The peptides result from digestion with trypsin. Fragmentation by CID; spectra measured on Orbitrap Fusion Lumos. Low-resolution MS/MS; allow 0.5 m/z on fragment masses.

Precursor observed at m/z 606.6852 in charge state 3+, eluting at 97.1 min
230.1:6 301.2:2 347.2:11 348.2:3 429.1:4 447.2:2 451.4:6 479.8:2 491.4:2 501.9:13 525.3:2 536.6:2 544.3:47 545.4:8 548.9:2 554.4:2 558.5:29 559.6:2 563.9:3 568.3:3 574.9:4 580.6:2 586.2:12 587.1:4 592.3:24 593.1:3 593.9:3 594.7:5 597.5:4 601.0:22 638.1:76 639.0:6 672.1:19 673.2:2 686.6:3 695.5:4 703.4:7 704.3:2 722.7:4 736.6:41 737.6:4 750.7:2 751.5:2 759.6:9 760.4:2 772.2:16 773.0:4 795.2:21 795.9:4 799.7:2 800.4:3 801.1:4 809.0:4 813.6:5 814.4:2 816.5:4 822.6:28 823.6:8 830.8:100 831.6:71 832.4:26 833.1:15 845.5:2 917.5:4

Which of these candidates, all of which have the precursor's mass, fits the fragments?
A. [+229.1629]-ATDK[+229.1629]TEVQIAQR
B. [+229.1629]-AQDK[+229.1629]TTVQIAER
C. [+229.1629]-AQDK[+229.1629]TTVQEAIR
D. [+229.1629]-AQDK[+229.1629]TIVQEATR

Final answer: D, [+229.1629]-AQDK[+229.1629]TIVQEATR.

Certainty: very strong
Annotated peaks: 301.2: b(1) | 347.2: y(3) | 501.9: b(5)^2+ | 544.3: b(3) | 545.4: b(3) M+1 | 558.5: b(6)^2+ | 601.0: parent-H2O^3+ | 638.1: y(9)^2+ | 672.1: b(8)^2+ | 695.5: y(10)^2+ | 703.4: y(6) | 704.3: y(6) M+1 | 736.6: b(9)^2+ | 759.6: y(11)^2+ | 772.2: b(10)^2+ | 816.5: y(7) | 822.6: b(11)^2+ | 917.5: y(8)